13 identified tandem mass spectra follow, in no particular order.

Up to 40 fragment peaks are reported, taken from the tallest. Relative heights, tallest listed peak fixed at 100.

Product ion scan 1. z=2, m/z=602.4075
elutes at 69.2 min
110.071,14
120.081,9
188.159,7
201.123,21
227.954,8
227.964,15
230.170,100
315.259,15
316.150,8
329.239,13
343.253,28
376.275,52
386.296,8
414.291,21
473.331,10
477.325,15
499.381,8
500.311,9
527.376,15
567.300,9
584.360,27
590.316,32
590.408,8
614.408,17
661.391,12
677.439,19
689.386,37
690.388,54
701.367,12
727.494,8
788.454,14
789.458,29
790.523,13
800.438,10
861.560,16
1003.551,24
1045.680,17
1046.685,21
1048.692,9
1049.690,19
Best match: [+229.1629]-LALSLTK[+229.1629], very high, 99%
Modified residues: a TMT 6/10/11-plex tag on the N-terminus and a TMT 6/10/11-plex tag on K7
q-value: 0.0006
Stretches of unproven order: none
Ion assignments: tag ion (230.170); y1 (376.275); b1 (343.253); b2 (414.291); y4 (677.439); b4 (614.408); y6 (861.560); b3 (527.376); y2 (477.325); a1 (315.259); y5 (790.523); b5 (727.494); a3 (499.381); a2 (386.296); y3 (590.408)

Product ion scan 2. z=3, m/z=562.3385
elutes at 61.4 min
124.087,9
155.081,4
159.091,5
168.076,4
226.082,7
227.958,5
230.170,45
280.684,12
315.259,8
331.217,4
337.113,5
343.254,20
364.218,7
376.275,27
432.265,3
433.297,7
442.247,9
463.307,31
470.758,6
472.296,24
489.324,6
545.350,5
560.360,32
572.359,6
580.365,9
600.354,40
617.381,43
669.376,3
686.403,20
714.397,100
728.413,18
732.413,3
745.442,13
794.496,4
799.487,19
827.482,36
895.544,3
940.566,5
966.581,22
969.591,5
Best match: [+229.1629]-LEQNLIQGPSK[+229.1629], very high, 99%
Modified residues: a TMT 6/10/11-plex tag on the N-terminus and a TMT 6/10/11-plex tag on K11
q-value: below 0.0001
Stretches of unproven order: none
Ion assignments: b4 (714.397); tag ion (230.170); y4 (617.381); b3 (600.354); b5 (827.482); y3 (560.360); y2 (463.307); y1 (376.275); b2 (472.296); b1 (343.254); a4 (686.403); a5 (799.487); y5-NH3 (728.413); y5 (745.442); y3^2 (280.684); a1 (315.259); y5-H2O^2 (364.218); a3 (572.359); b6 (940.566); int GP (155.081)

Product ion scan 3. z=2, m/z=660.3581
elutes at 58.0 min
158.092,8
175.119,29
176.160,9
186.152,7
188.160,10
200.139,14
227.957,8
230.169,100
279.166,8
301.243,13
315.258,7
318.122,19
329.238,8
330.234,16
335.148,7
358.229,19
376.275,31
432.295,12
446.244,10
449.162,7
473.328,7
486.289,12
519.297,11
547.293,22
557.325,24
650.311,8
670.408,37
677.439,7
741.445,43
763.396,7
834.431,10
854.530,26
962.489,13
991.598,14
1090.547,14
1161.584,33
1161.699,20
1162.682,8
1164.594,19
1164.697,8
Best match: [+229.1629]-QQALALMC[+57.0215]R, very high, 99%
Modified residues: a TMT 6/10/11-plex tag on the N-terminus and carbamidomethylation on C8
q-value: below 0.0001
Stretches of unproven order: none
Ion assignments: tag ion (230.169); b5 (741.445); b4 (670.408); y1 (175.119); b6 (854.530); b3 (557.325); b1 (358.229); y2-NH3 (318.122); a1 (330.234); y8 (962.489); b2 (486.289); y7 (834.431); y1-NH3 (158.092); y5 (650.311); y3-NH3 (449.162); y6 (763.396); y2 (335.148)

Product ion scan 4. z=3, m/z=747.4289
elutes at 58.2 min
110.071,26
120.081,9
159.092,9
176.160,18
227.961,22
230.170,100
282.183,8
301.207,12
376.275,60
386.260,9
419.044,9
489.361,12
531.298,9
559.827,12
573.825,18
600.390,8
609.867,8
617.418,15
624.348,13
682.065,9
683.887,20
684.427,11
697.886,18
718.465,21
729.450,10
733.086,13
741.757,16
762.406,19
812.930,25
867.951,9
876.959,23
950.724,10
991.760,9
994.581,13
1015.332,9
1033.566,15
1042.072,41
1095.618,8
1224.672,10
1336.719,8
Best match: [+229.1629]-ATQK[+229.1629]EETFETQIK[+229.1629], very high, 99%
Modified residues: a TMT 6/10/11-plex tag on the N-terminus, a TMT 6/10/11-plex tag on K4 and a TMT 6/10/11-plex tag on K13
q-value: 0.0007
Stretches of unproven order: T2-E5, F8-E9
Ion assignments: tag ion (230.170); y1 (376.275); y4 (718.465); precursor-NH3^3 (741.757); y3 (617.418); y6 (994.581); b1 (301.207); y2 (489.361); y8 (1224.672); b11-NH3^2 (867.951); Imm-F (120.081); y7 (1095.618); y3-NH3 (600.390)

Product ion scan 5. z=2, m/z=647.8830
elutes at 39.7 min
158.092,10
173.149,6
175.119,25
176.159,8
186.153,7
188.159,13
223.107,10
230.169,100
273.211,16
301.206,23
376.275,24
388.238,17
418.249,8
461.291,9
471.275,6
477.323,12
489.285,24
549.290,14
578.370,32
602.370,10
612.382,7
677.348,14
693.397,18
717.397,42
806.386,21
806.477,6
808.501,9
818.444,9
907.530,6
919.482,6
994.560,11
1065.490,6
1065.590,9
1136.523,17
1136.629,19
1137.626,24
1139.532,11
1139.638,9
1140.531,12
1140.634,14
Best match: [+229.1629]-ASTIDTTK[+229.1629], very high, 99%
Modified residues: a TMT 6/10/11-plex tag on the N-terminus and a TMT 6/10/11-plex tag on K8
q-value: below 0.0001
Stretches of unproven order: none
Ion assignments: tag ion (230.169); b5 (717.397); y3 (578.370); b3 (489.285); y1 (376.275); b1 (301.206); y4 (693.397); b2 (388.238); a1 (273.211); y2 (477.323); y7 (994.560); b4 (602.370); b6 (818.444); a3 (461.291); b3-H2O (471.275); y5 (806.477); y6 (907.530)

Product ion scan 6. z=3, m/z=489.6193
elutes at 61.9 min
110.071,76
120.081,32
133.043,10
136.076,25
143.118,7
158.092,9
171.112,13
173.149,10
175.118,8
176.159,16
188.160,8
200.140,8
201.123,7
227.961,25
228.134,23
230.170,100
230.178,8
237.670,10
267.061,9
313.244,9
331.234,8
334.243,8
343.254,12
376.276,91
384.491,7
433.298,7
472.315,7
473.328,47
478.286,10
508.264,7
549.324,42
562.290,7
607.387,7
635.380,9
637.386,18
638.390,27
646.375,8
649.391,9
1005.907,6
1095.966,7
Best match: [+229.1629]-FTAPATC[+57.0215]LK[+229.1629], very high, 98%
Modified residues: a TMT 6/10/11-plex tag on the N-terminus, carbamidomethylation on C7 and a TMT 6/10/11-plex tag on K9
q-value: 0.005
Stretches of unproven order: F1-T2, A5-T6, C7-L8
Ion assignments: tag ion (230.170); y1 (376.276); b3 (549.324); Imm-F (120.081); b2 (478.286); Imm-C(cam) (133.043); y3 (649.391); b4 (646.375)

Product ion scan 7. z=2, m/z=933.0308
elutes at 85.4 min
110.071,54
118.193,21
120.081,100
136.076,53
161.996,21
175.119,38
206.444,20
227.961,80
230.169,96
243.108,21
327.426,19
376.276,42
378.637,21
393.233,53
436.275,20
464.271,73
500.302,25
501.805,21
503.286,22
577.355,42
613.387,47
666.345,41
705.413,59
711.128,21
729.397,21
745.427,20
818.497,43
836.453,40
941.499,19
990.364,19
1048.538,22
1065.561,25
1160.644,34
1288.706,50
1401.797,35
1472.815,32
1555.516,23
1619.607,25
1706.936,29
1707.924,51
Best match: [+229.1629]-YAIQLITTANLVC[+57.0215]R, high, 90%
Modified residues: a TMT 6/10/11-plex tag on the N-terminus and carbamidomethylation on C13
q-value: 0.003
Stretches of unproven order: I6-C13
Ion assignments: tag ion (230.169); b2 (464.271); b4 (705.413); Imm-Y (136.076); b1 (393.233); y11 (1288.706); b5 (818.497); b3 (577.355); y1 (175.119); y12 (1401.797); y10 (1160.644); y13 (1472.815); a2 (436.275)

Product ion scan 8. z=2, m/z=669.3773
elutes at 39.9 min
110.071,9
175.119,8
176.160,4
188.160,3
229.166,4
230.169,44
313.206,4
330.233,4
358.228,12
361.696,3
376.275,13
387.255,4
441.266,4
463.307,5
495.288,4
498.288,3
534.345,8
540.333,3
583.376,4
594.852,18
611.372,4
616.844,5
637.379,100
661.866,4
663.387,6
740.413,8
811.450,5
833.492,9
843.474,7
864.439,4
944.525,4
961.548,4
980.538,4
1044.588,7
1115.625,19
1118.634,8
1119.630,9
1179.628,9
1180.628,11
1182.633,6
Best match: [+229.1629]-M[+15.9949]QGLEASK[+229.1629], high, 90%
Modified residues: a TMT 6/10/11-plex tag on the N-terminus, oxidation on M1 and a TMT 6/10/11-plex tag on K8
Stretches of unproven order: G3-L4
Ion assignments: precursor-CH4SO^2 (637.379); tag ion (230.169); y1 (376.275); y6 (833.492); y3 (534.345); b5-CH4SO (740.413); y4 (663.387); y2 (463.307); b6-CH4SO (811.450); b2-CH4SO (441.266); b4-CH4SO (611.372); y7-NH3 (944.525); y7 (961.548); b3-CH4SO (498.288)

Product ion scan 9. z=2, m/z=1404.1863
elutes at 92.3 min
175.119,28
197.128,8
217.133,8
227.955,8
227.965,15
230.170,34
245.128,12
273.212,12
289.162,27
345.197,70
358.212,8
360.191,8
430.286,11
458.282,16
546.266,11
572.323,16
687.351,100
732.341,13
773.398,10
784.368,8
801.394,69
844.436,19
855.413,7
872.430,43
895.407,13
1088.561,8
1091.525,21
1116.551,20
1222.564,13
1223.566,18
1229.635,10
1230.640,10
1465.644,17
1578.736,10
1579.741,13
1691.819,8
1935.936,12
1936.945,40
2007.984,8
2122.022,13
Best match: [+229.1629]-DINDNAPFLINEMPVYWQENR, very high, 99%
Modified residues: a TMT 6/10/11-plex tag on the N-terminus
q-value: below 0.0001
Stretches of unproven order: P7-F8, N11-E12, P14-V15, Q18-E19
Ion assignments: b4 (687.351); b1 (345.197); b5 (801.394); b6 (872.430); tag ion (230.170); y1 (175.119); y2 (289.162); y8 (1091.525); b8 (1116.551); a6 (844.436); y20-NH3^2 (1223.566); y11 (1465.644); b2 (458.282); b3 (572.323); y6 (895.407); y5 (732.341); y9 (1222.564); y12 13C (1579.741); int PF (245.128); y15 (1935.936); a2 (430.286); y4 (546.266); b9 13C (1230.640); b9 (1229.635); a5 (773.398); y12 (1578.736); int PFL (358.212); int PV (197.128); a8 (1088.561); y13 (1691.819); b5-NH3 (784.368); int PVY (360.191); int PF-CO (217.133)

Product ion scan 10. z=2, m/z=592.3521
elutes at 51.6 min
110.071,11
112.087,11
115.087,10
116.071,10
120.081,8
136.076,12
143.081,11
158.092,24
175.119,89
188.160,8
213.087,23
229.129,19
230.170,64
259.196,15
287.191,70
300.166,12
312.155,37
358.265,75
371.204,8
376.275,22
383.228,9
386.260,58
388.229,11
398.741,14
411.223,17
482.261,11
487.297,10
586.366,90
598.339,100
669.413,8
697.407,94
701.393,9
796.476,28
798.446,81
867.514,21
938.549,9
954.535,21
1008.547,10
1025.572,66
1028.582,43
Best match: [+229.1629]-GVPDVVAAAR, very high, 99%
Modified residues: a TMT 6/10/11-plex tag on the N-terminus
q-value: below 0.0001
Stretches of unproven order: none
Ion assignments: b4 (598.339); b5 (697.407); y6 (586.366); y1 (175.119); y8 (798.446); a2 (358.265); b1 (287.191); tag ion (230.170); b2 (386.260); int VPD (312.155); b6 (796.476); y1-NH3 (158.092); int PD (213.087); b7 (867.514); y2-NH3 (229.129); int VPDV (411.223); a1 (259.196); y3-NH3 (300.166); int PDVVA (482.261); Imm-R-NH3 (112.087); y4 (388.229); int AA (143.081); int AA-CO (115.087); y5 (487.297); b8 (938.549); y7 (701.393); a5 (669.413); y4-NH3 (371.204)

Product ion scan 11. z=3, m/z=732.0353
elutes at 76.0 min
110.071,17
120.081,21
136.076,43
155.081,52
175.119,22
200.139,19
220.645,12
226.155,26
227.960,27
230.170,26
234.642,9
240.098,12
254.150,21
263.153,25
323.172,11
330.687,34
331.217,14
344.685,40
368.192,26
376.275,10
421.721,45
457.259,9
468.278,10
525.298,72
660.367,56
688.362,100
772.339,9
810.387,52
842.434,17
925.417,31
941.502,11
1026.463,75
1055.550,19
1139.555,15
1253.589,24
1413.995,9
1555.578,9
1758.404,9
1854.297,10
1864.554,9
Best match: [+229.1629]-THGYPGVNITDFTNSWR, very high, 99%
Modified residues: a TMT 6/10/11-plex tag on the N-terminus
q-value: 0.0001
Stretches of unproven order: P5-G6, F12-W16
Ion assignments: b4 (688.362); y8 (1026.463); b3 (525.298); a4 (660.367); y6 (810.387); int PG (155.081); b6^2 (421.721); Imm-Y (136.076); b4^2 (344.685); y7 (925.417); tag ion (230.170); int PGVN (368.192); b3^2 (263.153); y10 (1253.589); y1 (175.119); b3-H2O^2 (254.150); Imm-F (120.081); b8 (1055.550); b6 (842.434); Imm-H (110.071); y9 (1139.555); b1 (331.217); b7 (941.502); b2 (468.278); b2^2 (234.642)

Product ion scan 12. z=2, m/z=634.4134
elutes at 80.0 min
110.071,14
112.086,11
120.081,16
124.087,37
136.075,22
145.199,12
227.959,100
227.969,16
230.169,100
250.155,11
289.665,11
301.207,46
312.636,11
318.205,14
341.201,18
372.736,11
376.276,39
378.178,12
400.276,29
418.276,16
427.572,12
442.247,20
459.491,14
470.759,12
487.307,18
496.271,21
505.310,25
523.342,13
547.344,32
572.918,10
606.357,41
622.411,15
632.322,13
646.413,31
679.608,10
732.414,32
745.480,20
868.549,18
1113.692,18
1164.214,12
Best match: [+229.1629]-AVFVVFK[+229.1629], very high, 99%
Modified residues: a TMT 6/10/11-plex tag on the N-terminus and a TMT 6/10/11-plex tag on K7
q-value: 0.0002
Stretches of unproven order: none
Ion assignments: tag ion (230.169); b1 (301.207); y1 (376.276); b3 (547.344); b4 (646.413); b2 (400.276); b5 (745.480); y5 (868.549); Imm-F (120.081); y3 (622.411); y2 (523.342)

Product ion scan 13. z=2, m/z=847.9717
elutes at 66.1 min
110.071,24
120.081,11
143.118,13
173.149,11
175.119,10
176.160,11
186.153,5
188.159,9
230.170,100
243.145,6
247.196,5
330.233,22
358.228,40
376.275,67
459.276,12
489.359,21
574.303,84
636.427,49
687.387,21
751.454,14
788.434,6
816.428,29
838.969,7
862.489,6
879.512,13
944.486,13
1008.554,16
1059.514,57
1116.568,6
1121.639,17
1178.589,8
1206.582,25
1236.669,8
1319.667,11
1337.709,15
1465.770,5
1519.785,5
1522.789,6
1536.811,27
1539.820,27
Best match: [+229.1629]-QTDIEQDFIK[+229.1629], very high, 99%
Modified residues: a TMT 6/10/11-plex tag on the N-terminus and a TMT 6/10/11-plex tag on K10
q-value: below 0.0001
Stretches of unproven order: none
Ion assignments: tag ion (230.170); b3 (574.303); y1 (376.275); b7 (1059.514); y3 (636.427); b1 (358.228); b5 (816.428); b8 (1206.582); a1 (330.233); b4 (687.387); y2 (489.359); y7 (1121.639); y6 (1008.554); y9 (1337.709); y4 (751.454); y5 (879.512); b6 (944.486); b2 (459.276); b9 (1319.667); Imm-F (120.081); y8 (1236.669); a8 (1178.589); precursor-H2O^2 (838.969); a5 (788.434); y5-NH3 (862.489)

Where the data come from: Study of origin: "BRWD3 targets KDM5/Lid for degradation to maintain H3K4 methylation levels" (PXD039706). The biological source of the sample is Drosophila melanogaster. Experimental condition: material: embryos; time: 18-24 h after egg laying; extract: anti-HA immunoprecipitation; mixed conditions: BRWD3-HA IP and Oregon-R control IP, 3 replicates each. Peptides were produced with trypsin as the protease. Fragmentation: HCD; instrument: Orbitrap Fusion.